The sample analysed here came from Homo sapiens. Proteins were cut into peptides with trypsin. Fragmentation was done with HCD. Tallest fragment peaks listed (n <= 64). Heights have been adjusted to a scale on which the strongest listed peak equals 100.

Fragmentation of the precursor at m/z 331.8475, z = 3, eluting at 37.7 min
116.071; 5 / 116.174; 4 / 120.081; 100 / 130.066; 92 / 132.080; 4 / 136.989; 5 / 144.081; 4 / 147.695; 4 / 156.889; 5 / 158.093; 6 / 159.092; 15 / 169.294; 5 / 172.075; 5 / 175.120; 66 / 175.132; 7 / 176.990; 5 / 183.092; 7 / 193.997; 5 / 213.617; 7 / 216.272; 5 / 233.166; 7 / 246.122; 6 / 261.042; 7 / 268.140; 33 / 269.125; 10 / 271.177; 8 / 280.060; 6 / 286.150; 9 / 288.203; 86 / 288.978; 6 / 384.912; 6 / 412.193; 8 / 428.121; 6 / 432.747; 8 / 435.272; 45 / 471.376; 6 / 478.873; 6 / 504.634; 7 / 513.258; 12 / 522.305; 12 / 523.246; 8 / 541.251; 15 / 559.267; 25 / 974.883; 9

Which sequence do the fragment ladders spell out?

Precursor: m/z 331.8475; charge: 3+; neutral mass: 992.521 Da.

y fragments, read from the C-terminus, starting with one water and one proton (19.018):
y1 175.120: +156.102 = R
y2 288.203: +113.083 = L/I
y3 435.272: +147.069 = F
y4 522.305: +87.033 = S
Going from the last y ion to the whole peptide (MH+): 471.22 = a gap, left open

b ions in order from the N-terminus, measured from a proton (1.007):
b2 286.150: +285.143 = possibly E + R, or V + W
b4 559.267: +273.117 = possibly C(+57.02) + L/I, or S + W
Step from the final b ion to the whole peptide (MH+ - H2O): 416.25 = a gap, left open

Across the two ladders, b 286.150 to the complement of y 522.305: 186.08 = W

So far the sequence reads <gap 285.143>WSFLR, with masses in place of the unread parts. L stands for leucine or isoleucine, which have the same mass.

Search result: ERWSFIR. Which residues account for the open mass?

Gap 285.143 -> ER (285.144)
The whole peptide comes to 992.519 Da, against 992.521 measured.

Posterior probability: 99%
Labelled peaks:
immonium F	120.081
y2	288.203
y1	175.120
y3	435.272
b2-H2O	268.140
b4	559.267
immonium W	159.092
b4-H2O	541.251
y4	522.305
b2-NH3	269.125
b2	286.150
y2-NH3	271.177
y6^2	432.747
y1-NH3	158.093